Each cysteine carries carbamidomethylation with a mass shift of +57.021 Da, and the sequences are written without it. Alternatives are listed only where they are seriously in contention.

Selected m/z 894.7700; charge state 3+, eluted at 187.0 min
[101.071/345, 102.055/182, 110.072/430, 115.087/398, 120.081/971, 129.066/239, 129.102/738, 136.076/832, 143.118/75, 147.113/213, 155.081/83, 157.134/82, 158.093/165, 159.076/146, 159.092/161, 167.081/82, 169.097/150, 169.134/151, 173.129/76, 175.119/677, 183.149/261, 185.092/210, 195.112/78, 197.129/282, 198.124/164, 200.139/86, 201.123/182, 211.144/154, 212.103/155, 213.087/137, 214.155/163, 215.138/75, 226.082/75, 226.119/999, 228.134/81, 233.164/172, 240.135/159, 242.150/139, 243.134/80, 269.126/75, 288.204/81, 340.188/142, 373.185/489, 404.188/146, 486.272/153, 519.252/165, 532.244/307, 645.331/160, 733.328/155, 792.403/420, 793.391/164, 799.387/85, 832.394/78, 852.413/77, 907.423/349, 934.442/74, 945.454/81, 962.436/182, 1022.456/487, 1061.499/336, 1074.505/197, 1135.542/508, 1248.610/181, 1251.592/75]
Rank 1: GATGCGKTTQVPQFILDDFIQNDR via the M+1 peak, 0.90
Elemental formula: C115H181N33O39S | Monoisotopic mass: 2680.2915 Da | Matched intensity: 44% | Cleavages seen: 13 of 23 | Protein's organism: Homo sapiens
Ion assignments: 101.071 [a2], 120.081 [immonium F], 129.066 [b2], 158.093 [y1-17], 175.119 [y1], 212.103 [b3-18], 269.126 [b4-18], 373.185 [PQF internal], 404.188 [y3], 486.272 [PQFI internal], 532.244 [y4], 645.331 [y5], 733.328 [b8], 792.403 [y6], 907.423 [y7], 934.442 [a10], 945.454 [b18(2+)], 962.436 [b10], 1022.456 [y8], 1061.499 [b11], 1135.542 [y9], 1248.610 [y10]

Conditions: Sample origin: Homo sapiens. Recorded for this sample: material: fibroblast cells; treatment: interleukin 1-beta; extract: nuclear protein fraction; method: data-dependent LC-MS/MS, Q Exactive, label-free. The peptides come from proteins digested with trypsin. Fragmentation by HCD.